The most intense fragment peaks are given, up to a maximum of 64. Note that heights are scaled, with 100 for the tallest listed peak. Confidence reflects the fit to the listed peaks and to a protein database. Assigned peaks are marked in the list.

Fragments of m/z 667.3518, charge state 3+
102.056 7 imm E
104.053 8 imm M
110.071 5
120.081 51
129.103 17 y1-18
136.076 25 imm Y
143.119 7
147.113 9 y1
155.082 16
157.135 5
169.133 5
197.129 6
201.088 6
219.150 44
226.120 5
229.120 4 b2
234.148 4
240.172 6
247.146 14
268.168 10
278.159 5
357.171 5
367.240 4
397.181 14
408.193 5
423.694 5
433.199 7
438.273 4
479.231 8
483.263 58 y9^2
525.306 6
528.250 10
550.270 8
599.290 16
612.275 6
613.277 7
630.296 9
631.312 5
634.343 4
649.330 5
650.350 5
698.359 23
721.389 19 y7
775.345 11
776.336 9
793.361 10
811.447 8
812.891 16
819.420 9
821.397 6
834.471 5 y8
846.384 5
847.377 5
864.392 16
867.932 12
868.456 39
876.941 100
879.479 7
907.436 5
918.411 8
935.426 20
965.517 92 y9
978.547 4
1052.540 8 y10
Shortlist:
#1 LDVAAEYSVSMLSTAMALK, 0.85
#2 something unlisted, 0.15
Molecular formula: C87H146N20O29S2; Matched intensity: 29%; Cleavages seen: 6 of 18; Taxon: Methanococcus maripaludis; Observed mass: 1999.034 Da
Likely co-fragmented peptide: EAANPFYAAVPGIVASYMK (3+), giving b2 201.088, y4 528.250, y5 599.290, y6 698.359, b8 864.392, y8 868.456, b9 935.426

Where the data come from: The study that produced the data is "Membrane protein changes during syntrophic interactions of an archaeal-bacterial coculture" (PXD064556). Species in the dataset: Nitratidesulfovibrio vulgaris str. Hildenborough and Methanococcus maripaludis S2. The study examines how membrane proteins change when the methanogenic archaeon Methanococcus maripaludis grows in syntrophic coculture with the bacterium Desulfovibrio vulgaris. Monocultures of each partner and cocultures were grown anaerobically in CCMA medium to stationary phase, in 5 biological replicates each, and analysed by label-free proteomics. Sample details: material: whole cells; medium: CCMA medium, anaerobic, 37 °C; time: stationary phase. Digestion: trypsin. Which instrument and fragmentation? Orbitrap Exploris 480 and HCD.